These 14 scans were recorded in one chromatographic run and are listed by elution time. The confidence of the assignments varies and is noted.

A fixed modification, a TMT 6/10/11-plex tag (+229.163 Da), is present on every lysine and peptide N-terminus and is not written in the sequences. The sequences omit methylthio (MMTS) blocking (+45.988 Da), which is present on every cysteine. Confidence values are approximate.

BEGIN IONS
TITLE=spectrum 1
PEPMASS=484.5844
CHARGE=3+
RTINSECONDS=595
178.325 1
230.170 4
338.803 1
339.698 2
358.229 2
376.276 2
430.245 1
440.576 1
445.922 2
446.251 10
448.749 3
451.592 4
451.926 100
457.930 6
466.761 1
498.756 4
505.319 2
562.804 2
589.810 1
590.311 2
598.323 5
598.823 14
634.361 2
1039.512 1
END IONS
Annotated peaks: y1 +K 376.276, y2 +E 505.319, y3 +E 634.361, b1 +Q 358.229, y5-H3PO4++ 430.245, precursor-H3PO4+++ 451.926, cleaved tag 230.170
Candidates, best first:
  QHS[Phospho]REEK | 85%
Modified residues: phosphorylation on S3
Molecular formula: C52[13C]8H101N16[15N]2O21P
Share of listed intensity explained: 65%
Backbone bonds with an ion: 4 of 6
Observed mass: 1450.731 Da
Residues whose order the peaks leave open: H2-R4

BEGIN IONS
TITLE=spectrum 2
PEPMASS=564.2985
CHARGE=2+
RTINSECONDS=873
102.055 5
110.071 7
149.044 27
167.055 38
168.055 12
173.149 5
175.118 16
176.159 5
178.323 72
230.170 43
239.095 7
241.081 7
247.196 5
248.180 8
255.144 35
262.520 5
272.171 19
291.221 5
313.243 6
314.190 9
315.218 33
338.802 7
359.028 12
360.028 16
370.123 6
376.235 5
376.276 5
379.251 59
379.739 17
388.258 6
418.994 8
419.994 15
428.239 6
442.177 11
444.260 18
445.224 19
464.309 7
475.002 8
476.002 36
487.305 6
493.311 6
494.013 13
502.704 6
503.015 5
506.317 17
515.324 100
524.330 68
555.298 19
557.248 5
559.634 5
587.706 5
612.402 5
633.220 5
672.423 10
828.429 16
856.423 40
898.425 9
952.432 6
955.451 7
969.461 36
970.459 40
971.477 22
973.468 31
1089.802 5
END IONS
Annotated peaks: nothing assigned
Candidates, best first: no peptide assigned
Observed mass: 1126.582 Da

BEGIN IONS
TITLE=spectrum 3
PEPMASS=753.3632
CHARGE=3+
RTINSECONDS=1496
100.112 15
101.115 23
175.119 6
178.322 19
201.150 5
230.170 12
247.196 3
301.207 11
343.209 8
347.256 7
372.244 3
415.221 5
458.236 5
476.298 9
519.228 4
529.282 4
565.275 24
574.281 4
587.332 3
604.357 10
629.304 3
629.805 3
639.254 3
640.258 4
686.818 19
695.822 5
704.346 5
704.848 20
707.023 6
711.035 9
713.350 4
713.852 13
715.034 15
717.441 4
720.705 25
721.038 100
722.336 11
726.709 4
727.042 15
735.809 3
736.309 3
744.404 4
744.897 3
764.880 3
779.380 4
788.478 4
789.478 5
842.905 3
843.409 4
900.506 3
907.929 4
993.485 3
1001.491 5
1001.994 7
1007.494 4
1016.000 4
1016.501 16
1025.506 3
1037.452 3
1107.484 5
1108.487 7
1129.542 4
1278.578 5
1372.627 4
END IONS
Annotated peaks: nothing assigned
Candidates, best first: unassigned
Observed mass: 2257.068 Da

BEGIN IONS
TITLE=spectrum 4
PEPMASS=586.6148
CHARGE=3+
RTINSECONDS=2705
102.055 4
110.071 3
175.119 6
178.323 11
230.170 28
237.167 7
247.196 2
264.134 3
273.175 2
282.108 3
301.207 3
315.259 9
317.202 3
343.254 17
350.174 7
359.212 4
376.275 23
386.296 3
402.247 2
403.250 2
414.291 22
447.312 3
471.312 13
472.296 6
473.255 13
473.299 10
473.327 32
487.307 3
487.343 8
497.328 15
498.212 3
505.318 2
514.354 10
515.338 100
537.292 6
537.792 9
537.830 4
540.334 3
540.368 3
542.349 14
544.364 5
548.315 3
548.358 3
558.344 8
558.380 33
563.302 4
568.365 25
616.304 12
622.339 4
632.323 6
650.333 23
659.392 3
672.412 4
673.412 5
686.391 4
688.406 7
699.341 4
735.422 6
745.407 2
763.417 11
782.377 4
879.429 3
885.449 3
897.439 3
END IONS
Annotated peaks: y1 +R 175.119, y5 616.304, y8++ +PTT[Phospho] 498.212, b1 +E 359.212, b3 +FG 563.302, b4 +S 650.333, b5 +L 763.417, y6-H3PO4 699.341, y6-H3PO4++ 350.174, y8-H3PO4 897.439, b4-H2O 632.323, b5-H2O 745.407, a4 622.339, a5 735.422, Imm-E 102.055, cleaved tag 230.170
Candidates, best first:
  EFGSLPTT[Phospho]PSEQR | 80%
Observed mass: 1756.823 Da

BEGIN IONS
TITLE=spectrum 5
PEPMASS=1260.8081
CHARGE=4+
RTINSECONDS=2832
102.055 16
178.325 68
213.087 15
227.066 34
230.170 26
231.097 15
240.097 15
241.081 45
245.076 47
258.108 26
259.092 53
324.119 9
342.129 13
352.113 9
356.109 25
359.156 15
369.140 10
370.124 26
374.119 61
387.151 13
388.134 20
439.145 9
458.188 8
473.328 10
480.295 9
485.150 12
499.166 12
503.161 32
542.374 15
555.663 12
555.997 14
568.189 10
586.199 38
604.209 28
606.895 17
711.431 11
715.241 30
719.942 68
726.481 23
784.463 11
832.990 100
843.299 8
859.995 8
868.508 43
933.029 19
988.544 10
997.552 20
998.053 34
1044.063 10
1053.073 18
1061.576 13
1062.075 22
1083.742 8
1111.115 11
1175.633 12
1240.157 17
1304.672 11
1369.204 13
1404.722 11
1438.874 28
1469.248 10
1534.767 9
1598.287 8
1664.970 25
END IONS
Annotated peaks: nothing assigned
Candidates, best first: no peptide assigned
Observed mass: 5039.203 Da

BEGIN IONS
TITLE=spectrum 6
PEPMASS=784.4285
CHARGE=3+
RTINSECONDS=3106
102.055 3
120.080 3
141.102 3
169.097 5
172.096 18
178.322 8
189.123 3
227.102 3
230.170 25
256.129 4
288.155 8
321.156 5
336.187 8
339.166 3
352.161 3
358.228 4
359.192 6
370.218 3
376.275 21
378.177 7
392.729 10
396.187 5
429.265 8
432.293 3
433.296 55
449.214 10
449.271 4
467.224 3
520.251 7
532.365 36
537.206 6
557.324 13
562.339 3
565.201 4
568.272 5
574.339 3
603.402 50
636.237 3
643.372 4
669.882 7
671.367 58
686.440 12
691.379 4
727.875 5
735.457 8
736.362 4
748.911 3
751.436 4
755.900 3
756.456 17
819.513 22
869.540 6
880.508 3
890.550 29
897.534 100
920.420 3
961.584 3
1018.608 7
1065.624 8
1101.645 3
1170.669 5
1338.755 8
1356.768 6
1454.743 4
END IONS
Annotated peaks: nothing assigned
Candidates, best first: unknown
Observed mass: 2350.264 Da

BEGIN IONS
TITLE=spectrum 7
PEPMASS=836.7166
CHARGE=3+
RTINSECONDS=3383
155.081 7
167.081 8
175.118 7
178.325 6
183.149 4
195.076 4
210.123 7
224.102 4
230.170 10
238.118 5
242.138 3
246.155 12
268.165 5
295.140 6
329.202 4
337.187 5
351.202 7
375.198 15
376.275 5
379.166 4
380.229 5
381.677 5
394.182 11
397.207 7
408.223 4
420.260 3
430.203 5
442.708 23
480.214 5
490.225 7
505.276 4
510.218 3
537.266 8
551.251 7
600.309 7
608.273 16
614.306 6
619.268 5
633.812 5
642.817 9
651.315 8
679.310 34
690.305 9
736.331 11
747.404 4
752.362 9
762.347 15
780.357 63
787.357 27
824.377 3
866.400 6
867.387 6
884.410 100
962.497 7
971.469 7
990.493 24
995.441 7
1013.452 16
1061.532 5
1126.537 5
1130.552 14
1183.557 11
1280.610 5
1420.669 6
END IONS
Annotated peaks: nothing assigned
Candidates, best first: unknown
Observed mass: 2507.128 Da

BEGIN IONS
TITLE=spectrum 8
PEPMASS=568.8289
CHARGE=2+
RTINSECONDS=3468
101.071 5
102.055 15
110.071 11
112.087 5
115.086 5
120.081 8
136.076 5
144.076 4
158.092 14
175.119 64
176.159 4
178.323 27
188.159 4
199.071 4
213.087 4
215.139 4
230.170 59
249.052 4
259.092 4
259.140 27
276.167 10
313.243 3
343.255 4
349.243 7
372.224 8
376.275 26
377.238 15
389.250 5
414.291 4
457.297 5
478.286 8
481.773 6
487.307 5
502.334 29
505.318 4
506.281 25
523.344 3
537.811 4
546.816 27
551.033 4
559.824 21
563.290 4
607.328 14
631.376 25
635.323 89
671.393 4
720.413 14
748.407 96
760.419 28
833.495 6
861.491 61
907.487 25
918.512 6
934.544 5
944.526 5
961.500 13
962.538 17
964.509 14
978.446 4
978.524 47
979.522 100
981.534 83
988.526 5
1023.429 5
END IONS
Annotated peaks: y1 +R 175.119, y2 +T 276.167, y3 +L 389.250, y4 +I 502.334, y5 +E 631.376, y6 +E 760.419, b1 +F 377.238, b2 +E 506.281, b3 +E 635.323, b4 +I 748.407, b5 +L 861.491, b6 +T 962.538, y1-NH3 158.092, y2-NH3 259.140, y3-NH3 372.224, b6-H2O 944.526, a1 349.243, a2 478.286, a3 607.328, a4 720.413, a5 833.495, a6 934.544, precursor-H2O++ 559.824, internal LT 215.139, internal EE 259.092, Imm-E 102.055, Imm-R-NH3 112.087, Imm-F 120.081, cleaved tag 230.170
Candidates, best first:
  FEEILTR | 90%
Modified residues: only the fixed ones
Molecular formula: C49[13C]4H86N11[15N]O15
Share of listed intensity explained: 59%
Backbone bonds with an ion: 6 of 6
Observed mass: 1135.643 Da
Residues whose order the peaks leave open: none

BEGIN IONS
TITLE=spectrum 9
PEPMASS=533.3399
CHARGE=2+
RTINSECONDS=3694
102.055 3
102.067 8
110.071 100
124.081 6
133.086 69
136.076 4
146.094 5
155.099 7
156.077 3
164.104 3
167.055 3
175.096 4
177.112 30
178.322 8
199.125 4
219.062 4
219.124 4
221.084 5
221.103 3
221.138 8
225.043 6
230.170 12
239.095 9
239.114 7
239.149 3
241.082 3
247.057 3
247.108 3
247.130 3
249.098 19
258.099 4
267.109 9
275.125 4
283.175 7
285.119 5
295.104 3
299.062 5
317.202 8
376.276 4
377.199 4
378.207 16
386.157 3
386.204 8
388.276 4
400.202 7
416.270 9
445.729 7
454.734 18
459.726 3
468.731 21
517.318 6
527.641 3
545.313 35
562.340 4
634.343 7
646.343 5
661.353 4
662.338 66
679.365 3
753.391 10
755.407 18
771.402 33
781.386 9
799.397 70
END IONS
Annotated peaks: nothing assigned
Candidates, best first: not identified
Observed mass: 1064.665 Da

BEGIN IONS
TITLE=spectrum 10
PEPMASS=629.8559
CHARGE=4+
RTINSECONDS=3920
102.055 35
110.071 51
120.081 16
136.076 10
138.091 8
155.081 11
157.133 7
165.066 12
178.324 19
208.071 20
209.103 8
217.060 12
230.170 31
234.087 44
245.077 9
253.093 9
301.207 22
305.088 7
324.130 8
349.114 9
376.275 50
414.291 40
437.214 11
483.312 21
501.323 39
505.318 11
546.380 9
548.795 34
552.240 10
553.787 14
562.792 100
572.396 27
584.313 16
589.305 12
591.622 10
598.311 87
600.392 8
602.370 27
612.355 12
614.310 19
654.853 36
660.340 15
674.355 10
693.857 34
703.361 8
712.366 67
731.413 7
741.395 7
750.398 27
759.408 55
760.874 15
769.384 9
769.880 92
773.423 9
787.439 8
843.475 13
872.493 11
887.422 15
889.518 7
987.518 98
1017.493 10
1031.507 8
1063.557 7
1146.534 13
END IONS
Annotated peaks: y1 +K 376.275, y3 +PV 572.396, b4 600.392, b6 +NE 843.475, b8 +YG 1063.557, Imm-E 102.055, Imm-Y 136.076, cleaved tag 230.170
Candidates, best first:
  VLASNEYGIGLPAETAEPVK | 55%
Observed mass: 2515.394 Da

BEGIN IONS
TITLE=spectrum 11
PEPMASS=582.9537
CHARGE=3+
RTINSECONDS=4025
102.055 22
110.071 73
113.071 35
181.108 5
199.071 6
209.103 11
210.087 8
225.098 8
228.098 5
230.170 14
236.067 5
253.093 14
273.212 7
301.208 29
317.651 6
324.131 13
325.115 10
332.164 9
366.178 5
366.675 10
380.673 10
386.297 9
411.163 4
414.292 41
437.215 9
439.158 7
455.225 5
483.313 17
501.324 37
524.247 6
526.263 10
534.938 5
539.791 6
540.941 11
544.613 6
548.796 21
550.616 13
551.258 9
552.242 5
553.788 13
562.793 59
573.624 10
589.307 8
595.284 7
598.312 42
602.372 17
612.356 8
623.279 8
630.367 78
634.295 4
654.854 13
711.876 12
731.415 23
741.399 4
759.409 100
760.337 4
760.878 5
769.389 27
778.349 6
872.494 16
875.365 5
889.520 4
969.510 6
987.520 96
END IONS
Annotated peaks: nothing assigned
Candidates, best first: no peptide assigned
Observed mass: 1745.839 Da

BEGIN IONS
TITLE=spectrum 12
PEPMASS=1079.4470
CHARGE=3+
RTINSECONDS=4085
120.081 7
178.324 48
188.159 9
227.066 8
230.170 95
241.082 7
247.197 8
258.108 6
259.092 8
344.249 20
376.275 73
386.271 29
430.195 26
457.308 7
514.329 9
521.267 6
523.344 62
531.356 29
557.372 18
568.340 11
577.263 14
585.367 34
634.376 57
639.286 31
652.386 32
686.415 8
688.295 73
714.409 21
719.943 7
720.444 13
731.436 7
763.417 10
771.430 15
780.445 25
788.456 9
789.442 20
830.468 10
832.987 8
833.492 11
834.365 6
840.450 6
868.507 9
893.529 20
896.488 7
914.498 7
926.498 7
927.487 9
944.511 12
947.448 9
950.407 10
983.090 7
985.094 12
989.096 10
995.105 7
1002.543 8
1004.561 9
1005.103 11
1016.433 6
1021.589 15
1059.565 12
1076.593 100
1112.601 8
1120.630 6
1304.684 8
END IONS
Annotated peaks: nothing assigned
Candidates, best first: no peptide assigned
Observed mass: 3235.319 Da

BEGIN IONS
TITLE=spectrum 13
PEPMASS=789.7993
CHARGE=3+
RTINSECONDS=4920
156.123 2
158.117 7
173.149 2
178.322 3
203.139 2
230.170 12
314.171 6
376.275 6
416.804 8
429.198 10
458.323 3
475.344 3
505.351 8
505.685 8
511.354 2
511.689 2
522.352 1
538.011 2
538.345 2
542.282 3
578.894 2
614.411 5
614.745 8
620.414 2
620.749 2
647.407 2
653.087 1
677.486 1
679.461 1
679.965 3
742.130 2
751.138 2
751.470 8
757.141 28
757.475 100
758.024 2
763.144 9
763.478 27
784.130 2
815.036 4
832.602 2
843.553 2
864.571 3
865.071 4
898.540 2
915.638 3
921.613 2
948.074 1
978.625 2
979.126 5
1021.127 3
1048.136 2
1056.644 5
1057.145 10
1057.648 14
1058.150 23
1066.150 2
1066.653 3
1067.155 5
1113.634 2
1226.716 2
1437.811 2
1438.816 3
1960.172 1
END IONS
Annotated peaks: nothing assigned
Candidates, best first: none found
Observed mass: 2366.376 Da

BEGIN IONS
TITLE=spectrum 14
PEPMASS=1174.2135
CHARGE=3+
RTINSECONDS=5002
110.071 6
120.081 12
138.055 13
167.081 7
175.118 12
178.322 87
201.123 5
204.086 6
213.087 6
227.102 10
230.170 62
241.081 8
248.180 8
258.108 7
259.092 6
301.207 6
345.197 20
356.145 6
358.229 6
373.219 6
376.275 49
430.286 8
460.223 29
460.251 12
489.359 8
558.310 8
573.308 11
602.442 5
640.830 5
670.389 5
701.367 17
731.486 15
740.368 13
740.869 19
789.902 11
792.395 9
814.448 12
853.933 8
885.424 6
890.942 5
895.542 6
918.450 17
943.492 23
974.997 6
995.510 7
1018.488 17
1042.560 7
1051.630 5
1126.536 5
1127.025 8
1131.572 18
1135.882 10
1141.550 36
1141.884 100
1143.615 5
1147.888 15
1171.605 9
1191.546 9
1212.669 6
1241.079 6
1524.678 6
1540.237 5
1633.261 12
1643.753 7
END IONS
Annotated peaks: nothing assigned
Candidates, best first: not identified
Observed mass: 3519.619 Da

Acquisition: Sample origin: Mus musculus. The study asks how the natural compound Corylin delays aging in mice, using proteome, phosphoproteome and lysine acetylome profiling of quadriceps, kidney and liver from male and female mice. Young, aged, and aged Corylin-treated mice are compared, with samples multiplexed by TMT 10-plex labeling alongside a pooled reference channel. These runs are the phosphoproteome part. Sample conditions: strain: C57BL/6J; material: quadriceps muscle; extract: TiO2 phosphopeptide enrichment (acetyl-lysine flow-through); sex: female; mixed groups: young, aged, aged + Corylin, pooled reference. Proteins were subjected to digestion with trypsin. MS used: Orbitrap Fusion Lumos.